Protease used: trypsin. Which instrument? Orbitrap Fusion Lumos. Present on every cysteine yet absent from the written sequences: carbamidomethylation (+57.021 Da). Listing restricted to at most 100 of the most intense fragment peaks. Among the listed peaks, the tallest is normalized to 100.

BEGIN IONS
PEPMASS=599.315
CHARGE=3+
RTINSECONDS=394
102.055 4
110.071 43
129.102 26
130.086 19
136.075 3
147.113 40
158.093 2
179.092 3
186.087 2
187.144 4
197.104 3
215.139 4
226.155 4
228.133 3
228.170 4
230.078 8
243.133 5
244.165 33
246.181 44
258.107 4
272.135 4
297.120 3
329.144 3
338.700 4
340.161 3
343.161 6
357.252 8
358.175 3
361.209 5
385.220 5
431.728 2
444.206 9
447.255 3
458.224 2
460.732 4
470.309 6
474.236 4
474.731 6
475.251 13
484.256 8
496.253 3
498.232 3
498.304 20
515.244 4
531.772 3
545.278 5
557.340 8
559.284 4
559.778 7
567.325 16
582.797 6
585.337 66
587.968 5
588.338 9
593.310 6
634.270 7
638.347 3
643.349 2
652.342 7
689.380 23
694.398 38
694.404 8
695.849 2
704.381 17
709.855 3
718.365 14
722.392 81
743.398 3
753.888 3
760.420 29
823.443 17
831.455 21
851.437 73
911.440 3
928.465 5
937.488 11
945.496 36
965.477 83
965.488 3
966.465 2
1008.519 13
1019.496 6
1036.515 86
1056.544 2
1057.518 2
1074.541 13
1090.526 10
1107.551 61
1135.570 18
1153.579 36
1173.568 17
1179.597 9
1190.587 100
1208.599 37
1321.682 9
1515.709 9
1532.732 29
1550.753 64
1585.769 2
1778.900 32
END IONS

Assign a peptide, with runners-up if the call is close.
RDLLSHENAATLNDVK
Conf.: almost certain, 99%

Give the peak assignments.
imm E 102.055; imm H 110.071; y1-H2O 129.102; y1-NH3 130.086; y1 147.113; int(NA-CO) 158.093; int(NA) 186.087; int(TL-CO) 187.144; int(TL) 215.139; int(LN) 228.133; y2-H2O 228.170; int(ND) 230.078; y2 246.181; b2 272.135; int(NDV) 329.144; int(LND) 343.161; int(NAAT) 358.175; y3 361.209; b3 385.220; int(TLND) 444.206; y4-NH3 458.224; a4 470.309; b8-H2O^2+ 474.236; b8-NH3^2+ 474.731; y4 475.251; b4 498.304; b10-H2O^2+ 545.278; a5 557.340; b5-H2O 567.325; b5 585.337; y5 588.338; p-H2O^3+ 593.310; b12-H2O^2+ 652.342; y6 689.380; a6 694.398; b6-H2O 704.381; b13-NH3^2+ 709.855; b13^2+ 718.365; b6 722.392; y7-NH3 743.398; y7 760.420; a7 823.443; y8 831.455; b7 851.437; y9-NH3 928.465; a8 937.488; y9 945.496; b8 965.477; a9 1008.519; b9-NH3 1019.496; b9 1036.515; y10-NH3 1057.518; y10 1074.541; b10-NH3 1090.526; b10 1107.551; b11-H2O 1190.587; b11 1208.599; b12 1321.682; b14-H2O 1532.732; b14 1550.753

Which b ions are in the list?
b2, b3, b4, b5, b6, b7, b8, b9, b10, b11, b12, b13 and b14.

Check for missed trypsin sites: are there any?
Count: 1. Location: after R1.